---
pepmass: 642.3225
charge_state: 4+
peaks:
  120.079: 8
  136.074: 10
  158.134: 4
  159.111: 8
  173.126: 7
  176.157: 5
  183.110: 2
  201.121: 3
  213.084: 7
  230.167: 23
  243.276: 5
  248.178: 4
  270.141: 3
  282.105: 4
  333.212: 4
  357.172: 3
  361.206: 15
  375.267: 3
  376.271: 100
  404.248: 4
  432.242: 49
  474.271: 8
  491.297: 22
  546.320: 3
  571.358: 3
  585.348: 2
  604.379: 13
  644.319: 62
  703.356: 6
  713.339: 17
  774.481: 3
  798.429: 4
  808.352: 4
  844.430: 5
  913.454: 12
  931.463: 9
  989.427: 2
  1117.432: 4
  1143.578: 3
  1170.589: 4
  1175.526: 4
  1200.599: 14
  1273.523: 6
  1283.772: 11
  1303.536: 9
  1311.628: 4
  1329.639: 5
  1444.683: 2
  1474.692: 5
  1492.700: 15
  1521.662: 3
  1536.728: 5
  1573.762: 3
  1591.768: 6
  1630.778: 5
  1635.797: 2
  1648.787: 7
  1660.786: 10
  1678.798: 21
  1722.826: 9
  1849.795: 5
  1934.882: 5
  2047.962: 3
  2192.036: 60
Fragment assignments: {"376.271": "y1", "491.297": "y2", "604.379": "y3", "774.481": "y5", "1536.728": "y11", "1635.797": "y12", "1722.826": "y13", "361.206": "b1", "432.242": "b2", "644.319": "b4", "844.430": "b6", "931.463": "b7", "1849.795": "b15", "474.271": "y2-NH3", "713.339": "b5-H2O", "913.454": "b7-H2O", "333.212": "a1", "404.248": "a2", "173.126": "internal-SI-CO", "183.110": "internal-SI-H2O", "201.121": "internal-SI", "213.084": "internal-PD", "120.079": "F immonium", "136.074": "Y immonium", "230.167": "cleaved tag"}
Best match: (tmt)-MAPDSISVYETPSFGLLDK(tmt) and a calcium ion in place of two protons (+37.947 Da), position not fixed by the fragments (confidence 90%)
Source protein: RRM domain-containing protein (NEMVEDRAFT_v1g113484, A7SCN6) | Organism: Nematostella vectensis | Neutral mass: 2565.261 Da

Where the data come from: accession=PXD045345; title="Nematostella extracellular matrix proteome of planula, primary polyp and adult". Sample source (organism): Nematostella vectensis. The sample was digested using trypsin. Mass spectrometer used: Q Exactive.